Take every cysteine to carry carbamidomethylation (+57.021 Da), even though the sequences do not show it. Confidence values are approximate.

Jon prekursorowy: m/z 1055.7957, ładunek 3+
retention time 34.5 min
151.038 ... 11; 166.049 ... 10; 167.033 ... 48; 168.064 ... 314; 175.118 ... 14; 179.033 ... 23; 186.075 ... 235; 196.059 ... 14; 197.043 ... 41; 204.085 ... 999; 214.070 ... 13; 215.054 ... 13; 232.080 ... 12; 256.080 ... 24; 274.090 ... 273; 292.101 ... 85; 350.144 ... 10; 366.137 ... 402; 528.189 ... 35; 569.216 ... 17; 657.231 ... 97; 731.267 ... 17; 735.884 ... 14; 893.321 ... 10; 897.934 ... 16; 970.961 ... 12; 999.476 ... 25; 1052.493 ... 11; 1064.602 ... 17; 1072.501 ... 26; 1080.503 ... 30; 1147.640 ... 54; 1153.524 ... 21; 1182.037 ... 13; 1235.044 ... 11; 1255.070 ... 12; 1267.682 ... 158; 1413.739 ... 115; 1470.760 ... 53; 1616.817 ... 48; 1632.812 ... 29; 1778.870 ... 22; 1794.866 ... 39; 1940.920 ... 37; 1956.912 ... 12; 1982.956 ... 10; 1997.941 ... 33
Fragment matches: none made
Top candidate: no peptide assigned
Precursor neutral mass: 3164.365 Da

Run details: The protease here was trypsin. Tandem mass spectra were obtained by HCD.